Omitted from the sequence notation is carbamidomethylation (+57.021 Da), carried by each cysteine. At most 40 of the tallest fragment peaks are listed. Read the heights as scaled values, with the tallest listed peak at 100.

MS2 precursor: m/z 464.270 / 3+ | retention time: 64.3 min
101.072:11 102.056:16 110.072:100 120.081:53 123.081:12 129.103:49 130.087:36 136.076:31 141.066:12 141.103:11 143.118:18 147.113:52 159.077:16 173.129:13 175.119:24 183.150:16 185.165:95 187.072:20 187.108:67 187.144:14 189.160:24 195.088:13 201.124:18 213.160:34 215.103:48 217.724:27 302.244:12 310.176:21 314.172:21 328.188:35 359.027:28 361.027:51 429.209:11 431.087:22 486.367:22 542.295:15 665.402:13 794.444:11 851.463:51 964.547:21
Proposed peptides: {"IVDVIGEK(+114.04)IYK": 0.99}
Elemental formula: C64H107N15O19; Explained intensity: 44%; Cleavages seen: 8 of 10; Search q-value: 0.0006; Protein's organism: Homo sapiens
Identified fragments:
| m/z | ion |
|---|---|
| 185.165 | a(2) |
| 147.113 | y(1) |
| 851.463 | y(6) |
| 129.103 | y(1)-H2O |
| 130.087 | y(1)-NH3 |
| 328.188 | b(3) |
| 213.160 | b(2) |
| 136.076 | imm. Y |
| 314.172 | int. VDV |
| 310.176 | y(2) |
| 964.547 | y(7) |
| 102.056 | imm. E |
| 542.295 | int. IGEK(+114.04) |
| 665.402 | y(4) |
| 429.209 | int. GEK(+114.04) |
| 794.444 | y(5) |

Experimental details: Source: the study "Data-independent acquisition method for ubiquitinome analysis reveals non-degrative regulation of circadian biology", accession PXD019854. The material is from Homo sapiens. The digesting enzyme was trypsin. Fragmentation was carried out by HCD, with Q Exactive as the instrument.